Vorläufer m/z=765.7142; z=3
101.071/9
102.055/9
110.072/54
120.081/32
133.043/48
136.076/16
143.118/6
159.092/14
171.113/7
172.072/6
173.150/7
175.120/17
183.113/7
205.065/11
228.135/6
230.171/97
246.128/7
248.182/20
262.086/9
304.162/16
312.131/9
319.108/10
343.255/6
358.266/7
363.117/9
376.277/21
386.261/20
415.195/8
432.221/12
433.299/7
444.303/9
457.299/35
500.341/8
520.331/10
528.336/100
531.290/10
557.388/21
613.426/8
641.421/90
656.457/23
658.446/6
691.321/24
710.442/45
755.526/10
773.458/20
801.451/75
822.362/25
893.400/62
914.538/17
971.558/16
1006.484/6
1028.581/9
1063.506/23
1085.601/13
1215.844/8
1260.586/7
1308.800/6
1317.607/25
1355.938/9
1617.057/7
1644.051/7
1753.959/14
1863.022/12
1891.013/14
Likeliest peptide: [+229.1629]-GVAALC[+57.0215]IGGGM[+15.9949]GIAMC[+57.0215]VQRE, secure
Modifications: a TMT 6/10/11-plex tag on the N-terminus, carbamidomethylation on C6, oxidation on M11 and carbamidomethylation on C16
Chemical formula: C91[13C]4H164N27[15N]O29S4
Share of listed intensity explained: 68%
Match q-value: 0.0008
Protein: Acetyl-CoA acetyltransferase, cytosolic (ACAT2, Q9BWD1)
Taxon: Homo sapiens
Residues the ladder does not order: G1-V2, R19-E20
Marked peaks: 101.071 = imm(Q), 102.055 = imm(E), 133.043 = imm(C(cam)), 143.118 = int. VA-CO, 171.113 = int. VA, 172.072 = int. GGG, 205.065 = int. GM[+15.9949], 228.135 = int. VQ, 230.171 = cleaved tag, 262.086 = int. GGM[+15.9949], 304.162 = y(2), 319.108 = int. GGGM[+15.9949], 358.266 = a(2), 363.117 = int. AMC[+57.0215], 386.261 = b(2), 415.195 = y(3)-NH3, 432.221 = y(3), 457.299 = b(3), 500.341 = a(4), 528.336 = b(4), 531.290 = y(4), 613.426 = a(5), 641.421 = b(5), 691.321 = y(5), 773.458 = a(6), 801.451 = b(6), 822.362 = y(6), 893.400 = y(7), 914.538 = b(7), 971.558 = b(8), 1006.484 = y(8), 1028.581 = b(9), 1063.506 = y(9), 1085.601 = b(10), 1260.586 = y(12)-CH4SO, 1317.607 = y(13)-CH4SO

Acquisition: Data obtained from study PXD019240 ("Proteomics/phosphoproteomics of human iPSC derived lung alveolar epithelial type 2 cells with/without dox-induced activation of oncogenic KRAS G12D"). Species of origin: Homo sapiens. Human iPSC-derived alveolar epithelial type 2 cells (iAEC2s) engineered with a doxycycline-inducible oncogenic KRAS G12D cassette were used to model the earliest events of lung adenocarcinoma initiation. Dox-exposed and vehicle-exposed cells were compared by TMT-labelled deep proteomics and phosphoproteomics; all eight samples were pooled in one TMT set, so every run holds both conditions. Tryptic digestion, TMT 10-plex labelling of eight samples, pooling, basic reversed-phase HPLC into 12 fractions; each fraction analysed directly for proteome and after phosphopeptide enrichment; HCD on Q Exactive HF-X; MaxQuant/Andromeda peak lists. Conditions of this sample: strain: iPSC line with NKX2-1 GFP and SFTPC tdTomato reporters; material: iPSC-derived alveolar epithelial type 2 cells; genotype: doxycycline-inducible KRAS G12D in AAVS1; extract: whole proteome; tmt mix: doxycycline vs vehicle. Enzyme used for proteolysis: trypsin. MS/MS acquired on Q Exactive HF-X. Fragment m/z values are singly charged equivalents where a charge could be assigned, and as recorded otherwise.